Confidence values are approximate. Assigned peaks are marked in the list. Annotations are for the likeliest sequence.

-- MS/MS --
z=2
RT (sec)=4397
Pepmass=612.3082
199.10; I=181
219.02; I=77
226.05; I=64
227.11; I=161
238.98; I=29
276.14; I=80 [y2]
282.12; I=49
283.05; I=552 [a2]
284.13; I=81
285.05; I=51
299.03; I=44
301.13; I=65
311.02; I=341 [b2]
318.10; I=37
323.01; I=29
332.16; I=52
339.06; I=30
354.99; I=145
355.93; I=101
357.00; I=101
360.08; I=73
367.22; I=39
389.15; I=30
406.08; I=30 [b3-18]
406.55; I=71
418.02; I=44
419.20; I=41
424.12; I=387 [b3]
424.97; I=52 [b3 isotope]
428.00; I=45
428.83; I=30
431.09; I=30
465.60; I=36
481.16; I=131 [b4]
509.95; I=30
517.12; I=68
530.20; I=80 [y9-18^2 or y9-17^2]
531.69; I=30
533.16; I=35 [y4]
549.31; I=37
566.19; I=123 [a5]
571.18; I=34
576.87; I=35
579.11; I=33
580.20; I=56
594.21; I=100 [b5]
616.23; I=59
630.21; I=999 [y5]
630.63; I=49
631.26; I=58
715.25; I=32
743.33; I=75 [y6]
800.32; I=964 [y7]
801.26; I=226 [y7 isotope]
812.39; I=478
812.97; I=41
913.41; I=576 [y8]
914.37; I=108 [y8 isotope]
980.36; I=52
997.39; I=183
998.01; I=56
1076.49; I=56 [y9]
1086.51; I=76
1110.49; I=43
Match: M(ox)YIGIPQETR - secure
Monoisotopic mass: 1222.6016 Da
Precursor mass error: +0.2 ppm
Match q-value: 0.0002
Taxon: Cupriavidus necator
Neutral mass: 1222.602 Da

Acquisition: Sample origin: Cupriavidus necator H16. The proteins were cleaved with trypsin. Spectra from Orbitrap Fusion Lumos. Fragments were measured at unit resolution, so match them within 0.5 m/z.